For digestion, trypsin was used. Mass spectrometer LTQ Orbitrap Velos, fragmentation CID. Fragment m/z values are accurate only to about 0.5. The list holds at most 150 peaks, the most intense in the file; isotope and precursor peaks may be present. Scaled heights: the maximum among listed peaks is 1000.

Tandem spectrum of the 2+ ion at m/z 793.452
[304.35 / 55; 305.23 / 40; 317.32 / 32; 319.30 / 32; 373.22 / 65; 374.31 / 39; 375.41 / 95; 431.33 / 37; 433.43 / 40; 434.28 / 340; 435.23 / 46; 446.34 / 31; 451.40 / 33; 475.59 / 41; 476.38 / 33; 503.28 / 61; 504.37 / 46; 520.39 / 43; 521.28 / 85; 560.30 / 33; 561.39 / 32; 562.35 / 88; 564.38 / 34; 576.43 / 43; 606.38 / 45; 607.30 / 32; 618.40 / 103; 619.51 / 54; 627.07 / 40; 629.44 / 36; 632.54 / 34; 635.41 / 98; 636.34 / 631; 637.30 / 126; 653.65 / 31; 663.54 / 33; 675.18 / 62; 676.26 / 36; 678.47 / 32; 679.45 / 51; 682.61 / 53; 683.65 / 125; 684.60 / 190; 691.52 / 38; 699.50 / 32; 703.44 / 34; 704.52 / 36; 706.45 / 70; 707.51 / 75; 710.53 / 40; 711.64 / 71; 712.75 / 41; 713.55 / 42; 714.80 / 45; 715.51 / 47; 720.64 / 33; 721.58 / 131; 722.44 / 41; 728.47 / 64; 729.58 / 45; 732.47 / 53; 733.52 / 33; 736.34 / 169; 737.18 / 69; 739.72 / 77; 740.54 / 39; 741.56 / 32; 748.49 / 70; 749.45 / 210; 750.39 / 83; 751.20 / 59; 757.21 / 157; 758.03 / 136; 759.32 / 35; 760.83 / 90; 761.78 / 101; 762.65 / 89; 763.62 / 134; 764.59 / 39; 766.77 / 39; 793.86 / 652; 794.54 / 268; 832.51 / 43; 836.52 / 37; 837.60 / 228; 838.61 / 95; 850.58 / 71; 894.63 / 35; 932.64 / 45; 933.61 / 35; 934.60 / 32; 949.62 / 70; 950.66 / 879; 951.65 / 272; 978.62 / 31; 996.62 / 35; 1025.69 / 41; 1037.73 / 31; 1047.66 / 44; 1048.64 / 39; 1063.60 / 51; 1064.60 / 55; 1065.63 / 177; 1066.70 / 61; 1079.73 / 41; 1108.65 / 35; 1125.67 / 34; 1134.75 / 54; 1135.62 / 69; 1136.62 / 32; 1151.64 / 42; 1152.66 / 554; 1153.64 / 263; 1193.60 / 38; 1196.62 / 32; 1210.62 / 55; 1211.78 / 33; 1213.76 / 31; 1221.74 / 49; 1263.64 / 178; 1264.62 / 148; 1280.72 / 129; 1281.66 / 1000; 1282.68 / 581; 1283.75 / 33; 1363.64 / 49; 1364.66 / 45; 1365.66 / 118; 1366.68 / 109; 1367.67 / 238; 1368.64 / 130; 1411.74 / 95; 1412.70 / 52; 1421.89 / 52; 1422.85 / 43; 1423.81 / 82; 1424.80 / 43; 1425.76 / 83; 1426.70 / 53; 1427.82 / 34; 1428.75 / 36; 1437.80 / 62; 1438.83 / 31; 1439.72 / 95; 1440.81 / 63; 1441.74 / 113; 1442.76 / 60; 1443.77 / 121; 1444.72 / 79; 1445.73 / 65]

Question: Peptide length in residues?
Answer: The peptide has 8 residues.

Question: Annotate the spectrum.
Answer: 950.66 [y5], 636.34 [b3], 1152.66 [y7], 434.28 [b1], 951.65 [y5 iso1], 1153.64 [y7 iso1], 837.60 [y4], 749.45 [b4], 1065.63 [y6], 736.34 [y3], 637.30 [b3 iso1], 618.40 [b3-H2O], 1411.74 [b7], 838.61 [y4 iso1], 521.28 [b2], 750.39 [b4 iso1], 1135.62 [y7-NH3], 737.18 [y3 iso1], 1066.70 [y6 iso1], 503.28 [b2-H2O], 619.51 [b3-H2O iso1], 1412.70 [b7 iso1], 435.23 [b1 iso1], 932.64 [y5-H2O], 1047.66 [y6-H2O], 832.51 [b5-H2O], 1136.62 [y7-NH3 iso1]

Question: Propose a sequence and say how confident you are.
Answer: [+304.2054]-ESDITK[+304.2054]ER - 99%

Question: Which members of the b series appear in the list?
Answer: b1, b2, b3, b4 and b7.